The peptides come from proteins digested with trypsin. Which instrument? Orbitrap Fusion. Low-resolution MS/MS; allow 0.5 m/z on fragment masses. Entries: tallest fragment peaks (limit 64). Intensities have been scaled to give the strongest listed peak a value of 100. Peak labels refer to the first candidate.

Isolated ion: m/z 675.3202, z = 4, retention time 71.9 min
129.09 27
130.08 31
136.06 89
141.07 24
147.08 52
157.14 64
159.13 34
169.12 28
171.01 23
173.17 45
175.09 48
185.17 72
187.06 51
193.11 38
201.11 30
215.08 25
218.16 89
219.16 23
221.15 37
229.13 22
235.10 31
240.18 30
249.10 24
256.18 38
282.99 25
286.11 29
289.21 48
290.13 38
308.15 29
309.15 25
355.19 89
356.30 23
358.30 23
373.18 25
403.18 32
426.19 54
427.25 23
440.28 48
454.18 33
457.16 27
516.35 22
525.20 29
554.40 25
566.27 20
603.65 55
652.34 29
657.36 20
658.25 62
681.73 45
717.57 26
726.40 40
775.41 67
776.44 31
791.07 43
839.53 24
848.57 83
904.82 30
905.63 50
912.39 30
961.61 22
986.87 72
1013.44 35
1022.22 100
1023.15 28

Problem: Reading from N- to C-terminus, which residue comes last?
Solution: Arginine [R].

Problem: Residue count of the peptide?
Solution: 25 residues in total.

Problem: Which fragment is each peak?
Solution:
m/z 136.06: imm. Y
m/z 157.14: y1-18
m/z 159.13: a2
m/z 169.12: b2-18
m/z 175.09: y1
m/z 187.06: b2
m/z 240.18: b3-18
m/z 286.11: y2-18
m/z 373.18: b4
m/z 403.18: y3
m/z 516.35: y4
m/z 525.20: b6-18
m/z 566.27: y15(3+)
m/z 657.36: y6-17
m/z 658.25: y12(2+) or y17(3+)
m/z 681.73: y18(3+)
m/z 717.57: y13-18(2+)
m/z 726.40: y13(2+)
m/z 775.41: y7
m/z 776.44: y7+i
m/z 791.07: y14(2+)
m/z 839.53: y15-18(2+)
m/z 848.57: y15(2+)
m/z 904.82: y16(2+)
m/z 912.39: y8
m/z 986.87: y17(2+)
m/z 1013.44: y9
m/z 1022.22: y18(2+)

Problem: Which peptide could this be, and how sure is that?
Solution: EGADVAIAYLDEHDDATHTASLVER, probability 99%

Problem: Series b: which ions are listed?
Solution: b2 and b4.

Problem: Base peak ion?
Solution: m/z 1022.22: y18(2+), the last 18 residues (AYLDEHDDATHTASLVER), charge 2+.

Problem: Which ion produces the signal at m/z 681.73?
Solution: m/z 681.73 is assigned as y18(3+), that is, the last 18 residues (AYLDEHDDATHTASLVER), charge 3+.

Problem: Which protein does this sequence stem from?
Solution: Short-chain dehydrogenase/reductase SDR (MSMEI_1739, I7G4W0), residues 73 to 97.